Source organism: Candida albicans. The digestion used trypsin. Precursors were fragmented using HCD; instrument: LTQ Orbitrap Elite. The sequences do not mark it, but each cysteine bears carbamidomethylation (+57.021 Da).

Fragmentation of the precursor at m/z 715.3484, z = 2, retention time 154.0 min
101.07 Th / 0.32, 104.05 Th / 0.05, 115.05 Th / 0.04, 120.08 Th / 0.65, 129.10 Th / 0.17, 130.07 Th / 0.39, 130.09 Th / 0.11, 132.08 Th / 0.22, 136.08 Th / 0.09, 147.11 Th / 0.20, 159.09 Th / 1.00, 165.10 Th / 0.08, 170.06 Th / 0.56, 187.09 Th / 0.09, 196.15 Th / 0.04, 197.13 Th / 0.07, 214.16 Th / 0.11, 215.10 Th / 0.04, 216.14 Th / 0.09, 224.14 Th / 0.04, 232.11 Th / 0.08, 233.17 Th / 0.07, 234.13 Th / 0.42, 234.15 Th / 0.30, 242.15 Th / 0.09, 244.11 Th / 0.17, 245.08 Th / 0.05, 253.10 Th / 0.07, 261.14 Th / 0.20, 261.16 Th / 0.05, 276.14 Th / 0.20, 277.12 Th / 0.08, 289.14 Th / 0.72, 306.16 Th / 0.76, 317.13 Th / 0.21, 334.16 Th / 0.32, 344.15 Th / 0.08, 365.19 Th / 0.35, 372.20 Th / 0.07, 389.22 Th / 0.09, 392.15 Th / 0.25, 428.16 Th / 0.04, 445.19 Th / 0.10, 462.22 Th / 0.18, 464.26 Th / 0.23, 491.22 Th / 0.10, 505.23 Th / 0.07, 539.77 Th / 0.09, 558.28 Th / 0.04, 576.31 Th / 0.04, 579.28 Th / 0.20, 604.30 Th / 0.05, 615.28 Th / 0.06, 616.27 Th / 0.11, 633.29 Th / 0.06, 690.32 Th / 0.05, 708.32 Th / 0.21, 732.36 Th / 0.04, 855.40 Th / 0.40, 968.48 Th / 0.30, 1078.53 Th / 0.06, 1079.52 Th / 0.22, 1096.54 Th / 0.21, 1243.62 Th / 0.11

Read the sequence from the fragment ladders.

Precursor (2+) at m/z 715.3484: neutral mass 1428.682 Da.

y ions read from the C-terminal end; the starting point is water plus a proton (19.018):
y1 147.11: +128.09 = K
y2 234.15: +87.04 = S
y3 365.19: +131.04 = M
y4 464.26: +99.07 = V
y5 579.28: +115.02 = D
y6 708.32: +129.04 = E
y7 855.40: +147.08 = F
y8 968.48: +113.08 = L/I
y9 1096.54: +128.06 = Q
y10 1243.62: +147.08 = F
Gap from the last y ion to MH+: 186.07 = W

b series, read from the N-terminus, beginning at a proton (1.007):
b2 334.16: +333.15 = perhaps F + W (order unknown)
b3 462.22: +128.06 = Q

Answer: the peptide is WFQLFEDVMSK, with calculated mass 1428.675 Da. The ladders do not distinguish L from I.

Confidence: secure, 99%
Peaks accounted for:
mz,ion
101.07,imm. Q
104.05,imm. M
120.08,imm. F
129.10,y1-H2O
130.09,y1-NH3
147.11,y1
159.09,imm. W
214.16,int QL-CO
215.10,int DV
216.14,y2-H2O
233.17,int LF-CO
234.15,y2
242.15,int QL
245.08,int ED
261.16,int LF
276.14,int FQ
306.16,a2
334.16,b2
344.15,int EDV
365.19,y3
389.22,int FQL
392.15,int FED
445.19,b3-NH3
462.22,b3
464.26,y4
491.22,int FEDV
539.77,y9-H2O 2+
558.28,b4-NH3
579.28,y5
690.32,y6-H2O
708.32,y6
855.40,y7
968.48,y8
1078.53,y9-H2O
1079.52,y9-NH3
1096.54,y9
1243.62,y10